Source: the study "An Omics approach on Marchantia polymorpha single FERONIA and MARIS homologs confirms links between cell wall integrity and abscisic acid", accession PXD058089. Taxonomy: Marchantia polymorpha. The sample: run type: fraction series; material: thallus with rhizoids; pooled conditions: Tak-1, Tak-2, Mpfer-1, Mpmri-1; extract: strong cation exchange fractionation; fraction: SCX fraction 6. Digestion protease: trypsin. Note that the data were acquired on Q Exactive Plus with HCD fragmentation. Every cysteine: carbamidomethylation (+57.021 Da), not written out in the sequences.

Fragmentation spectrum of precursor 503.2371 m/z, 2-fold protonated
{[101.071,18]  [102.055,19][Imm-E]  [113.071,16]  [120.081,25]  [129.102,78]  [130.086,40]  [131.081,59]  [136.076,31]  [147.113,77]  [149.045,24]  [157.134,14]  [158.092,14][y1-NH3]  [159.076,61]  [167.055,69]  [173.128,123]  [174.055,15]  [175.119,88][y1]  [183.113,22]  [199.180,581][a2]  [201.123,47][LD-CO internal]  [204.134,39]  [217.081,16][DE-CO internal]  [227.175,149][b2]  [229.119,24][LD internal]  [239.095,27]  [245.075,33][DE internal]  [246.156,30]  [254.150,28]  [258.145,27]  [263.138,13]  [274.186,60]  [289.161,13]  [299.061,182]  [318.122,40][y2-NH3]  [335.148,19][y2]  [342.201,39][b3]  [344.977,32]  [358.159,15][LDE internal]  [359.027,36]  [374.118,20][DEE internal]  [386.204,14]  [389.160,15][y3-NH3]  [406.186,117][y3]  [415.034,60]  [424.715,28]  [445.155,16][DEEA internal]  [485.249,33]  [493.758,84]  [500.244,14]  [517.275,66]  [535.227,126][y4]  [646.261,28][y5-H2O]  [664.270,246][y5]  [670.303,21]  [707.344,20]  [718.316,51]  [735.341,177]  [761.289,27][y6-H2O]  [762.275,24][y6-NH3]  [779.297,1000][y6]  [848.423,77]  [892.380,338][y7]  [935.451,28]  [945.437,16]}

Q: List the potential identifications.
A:
1) ILDEEACR (99%)

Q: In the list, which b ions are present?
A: b2 and b3.

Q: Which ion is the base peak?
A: m/z 779.297 is due to y6, that is, the last 6 residues (DEEACR), charge 1+.